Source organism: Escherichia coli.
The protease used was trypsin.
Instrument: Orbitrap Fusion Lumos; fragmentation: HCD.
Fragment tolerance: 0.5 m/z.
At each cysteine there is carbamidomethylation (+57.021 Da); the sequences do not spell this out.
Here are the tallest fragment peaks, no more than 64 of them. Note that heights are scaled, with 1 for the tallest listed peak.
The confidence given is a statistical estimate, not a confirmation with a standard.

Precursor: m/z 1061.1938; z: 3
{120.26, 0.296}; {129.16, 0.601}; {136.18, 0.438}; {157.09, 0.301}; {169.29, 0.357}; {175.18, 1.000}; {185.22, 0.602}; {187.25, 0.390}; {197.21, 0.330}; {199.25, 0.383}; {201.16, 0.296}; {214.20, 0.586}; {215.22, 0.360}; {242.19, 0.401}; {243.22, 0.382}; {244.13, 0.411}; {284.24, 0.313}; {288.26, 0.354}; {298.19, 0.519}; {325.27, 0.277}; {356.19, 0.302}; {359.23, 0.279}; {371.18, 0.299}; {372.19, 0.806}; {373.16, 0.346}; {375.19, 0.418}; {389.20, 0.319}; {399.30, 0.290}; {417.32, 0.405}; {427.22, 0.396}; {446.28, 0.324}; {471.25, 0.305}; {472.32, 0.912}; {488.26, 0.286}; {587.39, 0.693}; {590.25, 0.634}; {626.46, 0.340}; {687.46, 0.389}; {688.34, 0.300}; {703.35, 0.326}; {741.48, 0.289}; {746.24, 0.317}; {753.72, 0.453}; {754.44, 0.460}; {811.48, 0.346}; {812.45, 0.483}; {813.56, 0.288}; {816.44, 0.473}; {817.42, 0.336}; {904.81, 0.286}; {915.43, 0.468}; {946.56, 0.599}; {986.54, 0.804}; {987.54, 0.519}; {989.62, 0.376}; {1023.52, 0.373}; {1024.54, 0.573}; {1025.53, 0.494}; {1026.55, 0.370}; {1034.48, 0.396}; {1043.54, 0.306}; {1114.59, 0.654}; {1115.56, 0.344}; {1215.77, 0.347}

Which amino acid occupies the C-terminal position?
R, that is, arginine.

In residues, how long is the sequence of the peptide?
29 residues in total.

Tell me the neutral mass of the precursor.
Applying (m/z − 1.00728) × 3 yields 3180.560 Da.

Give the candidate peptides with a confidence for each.
* QIM(ox)VYTHDSIGLGEDGPTHQAVEQLASLR | 99%

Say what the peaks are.
136.18 (imm(Y)), 157.09 (y1-H2O), 175.18 (y1), 214.20 (a2), 242.19 (b2), 288.26 (y2), 371.18 (b3-H2O), 375.19 (y3), 389.20 (b3), 446.28 (y4), 488.26 (b4), 687.46 (y6), 811.48 (y15++), 816.44 (y7), 904.81 (y17++), 915.43 (y8 or b17++), 986.54 (y9), 987.54 (y9 13C), 989.62 (y19++), 1034.48 (b19++), 1114.59 (y10), 1115.56 (y10 13C), 1215.77 (y23++)

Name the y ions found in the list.
y1, y2, y3, y4, y6, y7, y9, y10, y15, y17, y19 and y23.

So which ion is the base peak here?
For m/z 175.18, the assignment is y1: the last residue (R), charge 1+.

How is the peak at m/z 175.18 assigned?
The peak at m/z 175.18 is the ion y1, which here means the last residue (R), charge 1+.